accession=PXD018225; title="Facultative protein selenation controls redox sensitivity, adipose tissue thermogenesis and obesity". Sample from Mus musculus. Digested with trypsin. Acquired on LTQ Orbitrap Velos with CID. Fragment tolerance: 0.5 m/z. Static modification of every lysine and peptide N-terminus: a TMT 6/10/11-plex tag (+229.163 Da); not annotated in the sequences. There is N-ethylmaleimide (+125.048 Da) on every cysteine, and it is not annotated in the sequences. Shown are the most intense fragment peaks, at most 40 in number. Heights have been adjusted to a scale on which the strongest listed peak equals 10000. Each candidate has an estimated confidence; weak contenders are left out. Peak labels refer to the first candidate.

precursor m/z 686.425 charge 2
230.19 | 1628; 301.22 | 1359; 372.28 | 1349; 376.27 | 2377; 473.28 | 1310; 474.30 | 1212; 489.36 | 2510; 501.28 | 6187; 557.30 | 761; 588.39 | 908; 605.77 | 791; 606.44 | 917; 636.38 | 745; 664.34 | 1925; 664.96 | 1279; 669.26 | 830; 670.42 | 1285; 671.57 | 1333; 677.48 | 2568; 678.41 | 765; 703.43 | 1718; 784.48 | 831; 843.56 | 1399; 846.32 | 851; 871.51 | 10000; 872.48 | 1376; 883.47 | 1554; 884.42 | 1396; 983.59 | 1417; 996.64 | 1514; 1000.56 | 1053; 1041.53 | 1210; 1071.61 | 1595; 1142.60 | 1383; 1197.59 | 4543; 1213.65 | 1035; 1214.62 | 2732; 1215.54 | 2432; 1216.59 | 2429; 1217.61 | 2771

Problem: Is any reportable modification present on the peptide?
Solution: None.

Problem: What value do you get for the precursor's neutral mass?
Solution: Mass (neutral) 1370.835 Da, computed as (m/z − 1.00728) × 2.

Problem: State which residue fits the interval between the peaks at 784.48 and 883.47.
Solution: It works out to 98.99, which fits valine (V) (residue mass 99.07).

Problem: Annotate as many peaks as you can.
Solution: b1 at 301.22, b2 at 372.28, y1 at 376.27, a3 at 473.28, y2 at 489.36, b3 at 501.28, y3 at 588.39, p-H2O^2 at 677.48, b5 at 784.48, y5 at 871.51, y5 iso1 at 872.48, b6 at 883.47, y6-NH3 at 983.59, b7 at 996.64, y6 at 1000.56, y7 at 1071.61

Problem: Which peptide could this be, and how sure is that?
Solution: AAEPWVLK
Confidence: 0.99

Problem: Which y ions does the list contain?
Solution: y1, y2, y3, y5, y6 and y7.

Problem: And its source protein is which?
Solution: Microtubule cross-linking factor 2 (Mtcl2, E1U8D0), residues 1113 to 1120.

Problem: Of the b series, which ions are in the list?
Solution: b1, b2, b3, b5, b6 and b7.

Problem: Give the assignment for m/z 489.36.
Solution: m/z 489.36 is labelled y2, which refers to the last 2 residues (LK), charge 1+.